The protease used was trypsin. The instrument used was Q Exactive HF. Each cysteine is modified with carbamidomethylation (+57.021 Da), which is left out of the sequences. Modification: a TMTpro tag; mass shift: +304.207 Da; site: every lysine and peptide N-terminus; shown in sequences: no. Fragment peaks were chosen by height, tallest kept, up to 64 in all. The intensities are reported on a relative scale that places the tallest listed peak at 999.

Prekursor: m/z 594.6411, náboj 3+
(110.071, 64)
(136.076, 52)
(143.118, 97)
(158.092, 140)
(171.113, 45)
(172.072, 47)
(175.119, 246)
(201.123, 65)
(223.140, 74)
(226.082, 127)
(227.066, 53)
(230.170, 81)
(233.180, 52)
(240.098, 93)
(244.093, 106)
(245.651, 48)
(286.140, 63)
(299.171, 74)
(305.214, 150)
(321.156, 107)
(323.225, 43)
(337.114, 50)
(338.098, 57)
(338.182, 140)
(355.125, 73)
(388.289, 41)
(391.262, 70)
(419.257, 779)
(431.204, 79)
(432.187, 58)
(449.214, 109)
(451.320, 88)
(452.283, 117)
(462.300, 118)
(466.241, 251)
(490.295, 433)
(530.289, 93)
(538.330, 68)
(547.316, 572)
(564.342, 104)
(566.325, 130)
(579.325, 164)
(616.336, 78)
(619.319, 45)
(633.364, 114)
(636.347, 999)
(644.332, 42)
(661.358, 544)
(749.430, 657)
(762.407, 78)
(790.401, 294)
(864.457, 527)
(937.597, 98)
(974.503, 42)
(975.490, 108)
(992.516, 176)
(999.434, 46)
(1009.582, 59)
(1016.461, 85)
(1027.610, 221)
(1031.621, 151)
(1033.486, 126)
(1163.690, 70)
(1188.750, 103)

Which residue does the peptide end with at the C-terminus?
Arginine (R).

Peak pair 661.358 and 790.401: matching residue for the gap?
A residue mass of 129.043, that of glutamate (E), matches the observed gap of 129.043.

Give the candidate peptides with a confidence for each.
NAGNEQDLGIQYR
Certainty: 99%

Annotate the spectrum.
{"136.076": "Y immonium", "143.118": "internal LG-CO", "158.092": "y1-NH3", "171.113": "internal LG", "172.072": "internal GN", "175.119": "y1", "226.082": "internal NE-H2O", "244.093": "internal NE", "286.140": "internal DLG", "299.171": "internal GIQ", "305.214": "intact tag", "321.156": "y2-NH3", "338.182": "y2", "391.262": "a1", "419.257": "b1", "449.214": "y3-NH3", "462.300": "a2", "466.241": "y3", "490.295": "b2", "530.289": "b3-NH3", "547.316": "b3", "579.325": "y4", "619.319": "y5-NH3", "633.364": "a4", "636.347": "y5", "644.332": "b4-NH3", "661.358": "b4", "749.430": "y6", "762.407": "a5", "790.401": "b5", "864.457": "y7", "974.503": "y8-H2O", "975.490": "y8-NH3", "992.516": "y8", "1016.461": "b7-NH3", "1033.486": "b7"}

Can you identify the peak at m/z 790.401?
The peak at m/z 790.401 is b5: the first 5 residues (NAGNE), charge 1+.